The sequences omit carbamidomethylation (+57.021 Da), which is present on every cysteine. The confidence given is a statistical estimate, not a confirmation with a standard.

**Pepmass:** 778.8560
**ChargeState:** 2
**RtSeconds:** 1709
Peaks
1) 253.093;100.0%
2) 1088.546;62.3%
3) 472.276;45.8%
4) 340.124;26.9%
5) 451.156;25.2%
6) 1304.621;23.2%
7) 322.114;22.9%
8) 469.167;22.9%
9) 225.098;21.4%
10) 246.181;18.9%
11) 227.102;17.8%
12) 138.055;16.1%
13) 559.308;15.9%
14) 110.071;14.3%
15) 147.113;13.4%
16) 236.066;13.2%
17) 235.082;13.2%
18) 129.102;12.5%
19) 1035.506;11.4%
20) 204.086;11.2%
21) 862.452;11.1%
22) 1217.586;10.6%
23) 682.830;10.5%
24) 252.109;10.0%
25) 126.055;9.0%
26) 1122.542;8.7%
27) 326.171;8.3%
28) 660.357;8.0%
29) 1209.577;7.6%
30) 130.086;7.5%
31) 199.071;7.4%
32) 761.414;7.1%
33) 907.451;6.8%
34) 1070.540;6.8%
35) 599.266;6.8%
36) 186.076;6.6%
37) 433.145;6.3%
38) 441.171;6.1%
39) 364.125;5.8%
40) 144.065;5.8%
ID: N(+0.98)HSEPETTTSPEVK, near certain
Modifications: deamidation on N1; Molecular formula: C64H101N17O28; Monoisotopic mass: 1555.7002 Da; Error: -1.8 ppm; Explained intensity: 79%; Protein match: Actin-like protein 7A (JEQ12_008756, A0A6P3YHC8); Taxon: Ovis aries; Observed mass: 1555.697 Da; Residues the ladder does not order: N1-H2, P5-E6, P11-E12
Peak assignments: immonium H (110.071); y1-H2O (129.102); y1-NH3 (130.086); y1 (147.113); a2 (225.098); int(EP) (227.102); b2-H2O (235.082); b2-NH3 (236.066); y2 (246.181); b2 (253.093); b3-H2O (322.114); int(PEV) (326.171); b3 (340.124); a4 (441.171); b4-H2O (451.156); b4 (469.167); y4 (472.276); y5 (559.308); y6 (660.357); y8 (862.452); y10-H2O (1070.540); y10 (1088.546); y11 (1217.586); y12 (1304.621)

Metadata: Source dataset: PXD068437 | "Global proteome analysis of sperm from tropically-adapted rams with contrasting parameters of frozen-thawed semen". The sample under study is from Ovis aries. Sample conditions: strain: hair sheep. Proteins were digested with trypsin. Spectra were acquired on Q Exactive Plus.